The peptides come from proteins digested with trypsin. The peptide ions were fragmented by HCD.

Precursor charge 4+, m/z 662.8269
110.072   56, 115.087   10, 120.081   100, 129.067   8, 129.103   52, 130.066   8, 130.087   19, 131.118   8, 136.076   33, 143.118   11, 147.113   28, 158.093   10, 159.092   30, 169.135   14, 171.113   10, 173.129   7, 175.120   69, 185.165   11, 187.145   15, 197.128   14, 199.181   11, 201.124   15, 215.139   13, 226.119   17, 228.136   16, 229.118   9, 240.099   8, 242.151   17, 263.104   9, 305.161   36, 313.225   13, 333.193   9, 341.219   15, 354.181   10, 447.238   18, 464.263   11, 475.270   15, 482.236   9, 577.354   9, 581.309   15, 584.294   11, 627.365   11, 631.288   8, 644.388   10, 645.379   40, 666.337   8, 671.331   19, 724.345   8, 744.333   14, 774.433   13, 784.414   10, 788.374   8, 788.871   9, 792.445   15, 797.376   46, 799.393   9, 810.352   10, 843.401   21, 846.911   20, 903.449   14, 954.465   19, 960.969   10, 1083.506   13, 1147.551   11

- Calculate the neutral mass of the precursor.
  The value is 2647.278 Da, the product of (m/z − 1.00728) and 4.

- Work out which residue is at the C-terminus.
  K = lysine.

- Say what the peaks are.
  147.113: y1 +K, 333.193: y2 +W, 447.238: y3 +N, 584.294: y4 +H, 671.331: y5 +S, 784.414: y6 +L, 305.161: y7^3 +E, 354.181: y8^3 +F, 666.337: y10^2 +RD, 797.376: y12^2 +FD, 846.911: y13^2 +V, 903.449: y14^2 +L, 960.969: y15^2 +D, 197.128: b2 +VP, 581.309: b5 +QQQ, 843.401: b7 +FD, 129.103: y1-H2O, 130.087: y1-NH3, 788.374: y12-H2O^2, 788.871: y12-NH3^2, 169.135: a2, 173.129: internal LS-CO, 201.124: internal LS, 226.119: internal PQ, 229.118: internal DL, 263.104: internal FD, 482.236: internal PQQQ, 744.333: internal PQQQFD, 110.072: H immonium, 120.081: F immonium, 159.092: W immonium

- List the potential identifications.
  {"VPQQQFDLVFDRDFELSHNWK": "99%"}

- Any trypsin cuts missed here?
  Cleavage did not occur after R12; the total is 1.

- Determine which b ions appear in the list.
  b2, b5 and b7.

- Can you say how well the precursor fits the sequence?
  The error is -1.3 ppm, given a calculated m/z of 662.8278.